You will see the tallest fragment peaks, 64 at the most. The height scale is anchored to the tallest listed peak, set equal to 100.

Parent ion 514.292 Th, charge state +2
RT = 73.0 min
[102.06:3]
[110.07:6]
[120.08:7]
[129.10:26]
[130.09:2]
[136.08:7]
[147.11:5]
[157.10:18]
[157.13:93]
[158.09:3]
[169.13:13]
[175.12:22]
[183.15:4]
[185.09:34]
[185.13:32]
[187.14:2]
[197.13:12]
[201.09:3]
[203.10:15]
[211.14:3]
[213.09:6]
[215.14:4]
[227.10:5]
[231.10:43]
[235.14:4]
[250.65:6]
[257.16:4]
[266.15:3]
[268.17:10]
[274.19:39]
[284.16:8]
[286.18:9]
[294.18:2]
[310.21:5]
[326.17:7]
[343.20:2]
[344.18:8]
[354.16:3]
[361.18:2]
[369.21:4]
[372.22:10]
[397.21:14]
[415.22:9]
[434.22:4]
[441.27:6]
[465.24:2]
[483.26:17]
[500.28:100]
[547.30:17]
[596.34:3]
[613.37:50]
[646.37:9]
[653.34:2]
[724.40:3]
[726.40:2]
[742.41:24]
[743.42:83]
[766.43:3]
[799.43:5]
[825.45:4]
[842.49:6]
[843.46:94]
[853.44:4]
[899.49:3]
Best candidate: AITEIPEVR
Confidence: 0.99
Modified residues: none
Elemental formula: C45H78N12O15
Theoretical neutral mass: 1026.5710 Da
Precursor neutral mass: 1026.569 Da
What each peak is: {"175.12": "y1", "274.19": "y2", "500.28": "y4", "250.65": "y4++", "613.37": "y5", "742.41": "y6", "843.46": "y7", "185.13": "b2", "286.18": "b3", "415.22": "b4", "158.09": "y1-NH3", "257.16": "y2-NH3", "483.26": "y4-NH3", "596.34": "y5-NH3", "724.40": "y6-H2O", "825.45": "y7-H2O", "268.17": "b3-H2O", "397.21": "b4-H2O", "157.13": "a2", "183.15": "int(IP-CO)", "187.14": "int(IT-CO)", "197.13": "int(IT-H2O)", "203.10": "int(TE-CO)", "211.14": "int(IP)", "213.09": "int(TE-H2O)", "215.14": "int(IT)", "227.10": "int(PE)", "231.10": "int(TE)", "326.17": "int(PEV)", "344.18": "int(ITE)", "102.06": "imm. E"}

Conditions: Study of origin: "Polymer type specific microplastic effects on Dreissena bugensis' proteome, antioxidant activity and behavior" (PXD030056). The sample originates from Dreissena rostriformis bugensis. The sample: material: digestive gland. Enzyme used for proteolysis: trypsin. The experiment used Q Exactive HF-X as its mass spectrometer.